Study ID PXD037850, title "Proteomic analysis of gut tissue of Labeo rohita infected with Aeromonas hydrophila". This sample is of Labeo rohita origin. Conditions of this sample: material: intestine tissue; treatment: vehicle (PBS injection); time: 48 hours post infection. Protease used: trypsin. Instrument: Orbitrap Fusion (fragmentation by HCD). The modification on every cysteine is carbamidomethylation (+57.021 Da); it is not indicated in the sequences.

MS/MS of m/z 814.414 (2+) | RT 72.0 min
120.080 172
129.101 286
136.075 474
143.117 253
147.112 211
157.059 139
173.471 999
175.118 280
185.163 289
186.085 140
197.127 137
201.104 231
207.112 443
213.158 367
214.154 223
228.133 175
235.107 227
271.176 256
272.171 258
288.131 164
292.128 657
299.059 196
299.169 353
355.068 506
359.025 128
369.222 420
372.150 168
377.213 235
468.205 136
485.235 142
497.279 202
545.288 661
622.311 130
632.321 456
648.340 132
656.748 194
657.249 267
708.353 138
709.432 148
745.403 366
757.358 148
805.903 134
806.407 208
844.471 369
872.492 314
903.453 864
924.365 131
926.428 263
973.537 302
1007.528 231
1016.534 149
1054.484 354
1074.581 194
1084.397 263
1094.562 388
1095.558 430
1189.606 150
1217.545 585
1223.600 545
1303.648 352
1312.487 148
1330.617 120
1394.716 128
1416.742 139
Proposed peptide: AYGIESYVLSPAETK
Reliability: confident, 99%
Modifications: none
Formula: C74H114N16O25
Monoisotopic mass: 1626.8141 Da
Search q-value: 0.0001
Identified fragments:
y5: 545.288
b3: 292.128
y11: 1223.600
immonium Y: 136.075
y6: 632.321
a2: 207.112
y10 M+1: 1095.558
y10: 1094.562
y8: 844.471
y7: 745.403
y1-H2O: 129.101
y9: 1007.528
b2: 235.107
y1: 147.112
precursor-NH3++ M+1: 806.407
precursor-NH3++: 805.903
Likely also present: LVINDTTYLVQPPR (2+), giving y1 175.118, b2 213.158, y2 272.171, y3 369.222, y4 497.279, y6 709.432, y7 872.492, y8 973.537, y9 1074.581, y10 1189.606, y11 1303.648, y12 1416.742